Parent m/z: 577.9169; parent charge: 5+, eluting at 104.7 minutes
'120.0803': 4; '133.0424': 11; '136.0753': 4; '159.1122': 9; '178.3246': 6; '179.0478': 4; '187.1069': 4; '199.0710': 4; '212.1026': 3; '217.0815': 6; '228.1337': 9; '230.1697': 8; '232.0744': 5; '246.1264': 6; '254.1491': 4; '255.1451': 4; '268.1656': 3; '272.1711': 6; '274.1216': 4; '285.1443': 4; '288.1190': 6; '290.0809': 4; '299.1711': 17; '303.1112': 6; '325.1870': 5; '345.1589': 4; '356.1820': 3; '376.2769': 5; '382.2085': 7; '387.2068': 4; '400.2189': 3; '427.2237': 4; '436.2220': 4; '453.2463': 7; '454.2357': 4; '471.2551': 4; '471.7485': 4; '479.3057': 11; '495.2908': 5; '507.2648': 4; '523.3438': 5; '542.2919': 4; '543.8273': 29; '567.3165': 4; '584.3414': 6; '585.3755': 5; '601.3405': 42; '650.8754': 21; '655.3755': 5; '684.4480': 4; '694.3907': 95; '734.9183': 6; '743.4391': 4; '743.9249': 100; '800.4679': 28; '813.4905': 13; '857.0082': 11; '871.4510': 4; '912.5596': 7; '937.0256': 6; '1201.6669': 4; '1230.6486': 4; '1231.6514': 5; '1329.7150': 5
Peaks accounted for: 272.1711 [y2 +PR]; 479.3057 [y6 2+]; 543.8273 [y7 2+ +E]; 1201.6669 [y8 +D]; 601.3405 [y8 2+]; 650.8754 [y9 2+ +V]; 694.3907 [y10 2+ +S]; 743.9249 [y11 2+ +V]; 800.4679 [y12 2+ +I]; 857.0082 [y13 2+ +L]; 937.0256 [y14 2+ +C(+57.02)]; 1329.7150 [y23 2+]; 228.1337 [b2 +IN]; 299.1711 [b3 +A]; 584.3414 [b6 +LTA]; 655.3755 [b7 +A]; 871.4510 [b9 +SE]; 255.1451 [y2-NH3]; 734.9183 [y11-H2O 2+]; 495.2908 [b5-H2O]; 567.3165 [b6-NH3]; 159.1122 [internal-VS-CO]; 187.1069 [internal-VS]; 199.0710 [internal-SE-H2O]; 212.1026 [internal-NP]; 217.0815 [internal-SE]; 232.0744 [internal-AC(+57.02)]; 246.1264 [internal-C(+57.02)L-CO]; 274.1216 [internal-C(+57.02)L]; 288.1190 [internal-ASE]; 303.1112 [internal-AAC(+57.02)]; 345.1589 [internal-AC(+57.02)L]; 387.2068 [internal-C(+57.02)LI]; 400.2189 [internal-NALT]; 133.0424 [imm. C(cam)]; 230.1697 [whole tag]
Proposed peptide: INALTAASEAAC(+57.02)LIVSVDETIK(+229.16)NPR
Estimated probability: 95%
Theoretical neutral mass: 2884.5531 Da | Matched intensity: 79% | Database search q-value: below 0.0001 | Observed mass: 2884.548 Da | Stretches of unproven order: I1-N2, L4-A6, S8-E9, T20-N23, P24-R25

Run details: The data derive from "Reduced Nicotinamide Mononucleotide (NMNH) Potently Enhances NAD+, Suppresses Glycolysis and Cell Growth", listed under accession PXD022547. Species of origin: Homo sapiens. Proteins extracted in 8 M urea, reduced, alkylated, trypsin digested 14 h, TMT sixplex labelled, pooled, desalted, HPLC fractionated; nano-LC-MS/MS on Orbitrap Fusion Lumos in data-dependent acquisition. Recorded for this sample: material: cultured cells. The protease here was trypsin. Setup: Orbitrap Fusion Lumos, HCD.